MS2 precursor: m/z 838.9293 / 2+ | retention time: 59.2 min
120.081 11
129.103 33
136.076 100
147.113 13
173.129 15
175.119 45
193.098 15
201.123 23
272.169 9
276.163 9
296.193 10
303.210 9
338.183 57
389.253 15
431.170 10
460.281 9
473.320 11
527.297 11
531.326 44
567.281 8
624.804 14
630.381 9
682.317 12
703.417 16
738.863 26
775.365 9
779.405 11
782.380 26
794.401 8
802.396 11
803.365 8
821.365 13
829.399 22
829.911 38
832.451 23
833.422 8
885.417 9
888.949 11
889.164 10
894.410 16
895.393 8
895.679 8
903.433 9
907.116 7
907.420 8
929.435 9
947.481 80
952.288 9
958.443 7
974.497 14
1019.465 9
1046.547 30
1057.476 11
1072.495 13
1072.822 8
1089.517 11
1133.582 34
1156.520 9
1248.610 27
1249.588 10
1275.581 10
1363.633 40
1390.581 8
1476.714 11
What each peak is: 175.119 = y1; 303.210 = y2; 473.320 = y4; 703.417 = y6; 832.451 = y7; 947.481 = y8; 1046.547 = y9; 1133.582 = y10; 1248.610 = y11; 624.804 = y11^2; 1363.633 = y12; 682.317 = y12^2; 1476.714 = y13; 738.863 = y13^2; 782.380 = y14^2; 201.123 = b2; 296.193 = b3-H2O; 1057.476 = b10-H2O; 173.129 = a2; 829.911 = prec-H2O^2
Leading candidate: LSLDDSVDETEAVKR (prob. 99%)
PTMs: none | Chemical formula: C69H117N19O29 | Intensity explained: 44% | Bonds covered: 12 of 14 | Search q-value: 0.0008

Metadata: Sample: Homo sapiens. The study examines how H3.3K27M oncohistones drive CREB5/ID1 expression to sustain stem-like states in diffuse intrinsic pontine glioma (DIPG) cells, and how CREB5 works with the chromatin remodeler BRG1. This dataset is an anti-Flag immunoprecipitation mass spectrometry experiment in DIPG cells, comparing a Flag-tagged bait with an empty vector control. Sample details: material: cells; extract: anti-Flag immunoprecipitation. The digest was prepared with trypsin. The fragmentation method was HCD, and the measurements were made on Q Exactive HF.